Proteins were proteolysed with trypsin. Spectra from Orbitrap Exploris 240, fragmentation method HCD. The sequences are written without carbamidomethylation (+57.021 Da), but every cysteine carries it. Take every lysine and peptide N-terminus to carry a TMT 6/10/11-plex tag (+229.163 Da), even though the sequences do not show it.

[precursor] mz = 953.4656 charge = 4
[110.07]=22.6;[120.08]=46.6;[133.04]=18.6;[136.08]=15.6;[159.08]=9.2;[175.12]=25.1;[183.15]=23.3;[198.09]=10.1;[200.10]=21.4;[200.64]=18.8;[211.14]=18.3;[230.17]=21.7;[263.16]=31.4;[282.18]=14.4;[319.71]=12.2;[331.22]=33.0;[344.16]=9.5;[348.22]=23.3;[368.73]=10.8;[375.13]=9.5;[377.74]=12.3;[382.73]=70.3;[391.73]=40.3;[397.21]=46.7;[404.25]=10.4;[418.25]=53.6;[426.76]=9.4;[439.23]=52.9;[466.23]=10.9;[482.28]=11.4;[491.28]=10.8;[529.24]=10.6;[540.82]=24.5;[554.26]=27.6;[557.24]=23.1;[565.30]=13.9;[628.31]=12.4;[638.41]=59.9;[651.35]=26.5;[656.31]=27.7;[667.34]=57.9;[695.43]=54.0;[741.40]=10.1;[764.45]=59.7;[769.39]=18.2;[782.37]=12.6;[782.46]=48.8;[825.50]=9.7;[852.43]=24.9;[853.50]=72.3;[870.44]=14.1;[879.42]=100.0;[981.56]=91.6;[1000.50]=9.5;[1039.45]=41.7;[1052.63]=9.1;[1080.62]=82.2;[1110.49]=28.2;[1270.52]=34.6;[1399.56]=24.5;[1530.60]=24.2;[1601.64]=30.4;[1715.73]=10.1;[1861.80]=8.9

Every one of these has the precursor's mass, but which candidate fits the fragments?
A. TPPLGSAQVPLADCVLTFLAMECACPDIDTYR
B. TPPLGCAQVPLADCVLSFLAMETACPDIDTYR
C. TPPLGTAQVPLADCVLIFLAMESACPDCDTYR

It's A: TPPLGSAQVPLADCVLTFLAMECACPDIDTYR.

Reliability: 0.99
What each peak is: 879.42 [y7]; 981.56 [b8]; 1080.62 [b9]; 853.50 [b7]; 638.41 [b4]; 764.45 [b6-H2O]; 667.34 [y5]; 695.43 [b5]; 439.23 [y3]; 782.46 [b6]; 397.21 [int(PLAD)]; 120.08 [Imm-F]; 1039.45 [y8]; 1270.52 [y10]; 331.22 [b1]; 1601.64 [y13]; 1110.49 [y9]; 656.31 [int(PLADCV)]; 554.26 [y4]; 175.12 [y1]; 1399.56 [y11]; 1530.60 [y12]; 183.15 [int(PL-CO)]; 557.24 [int(PLADC)]; 230.17 [tag ion]; 200.10 [int(AQ)]; 133.04 [Imm-C(cam)]; 211.14 [int(PL)]; 136.08 [Imm-Y]; 282.18 [int(PLA)]; 782.37 [y6]; 825.50 [a7]; 375.13 [int(DCV)]; 344.16 [int(GSAQ)]; 159.08 [int(SA)]; 1052.63 [a9]; 1861.80 [y15]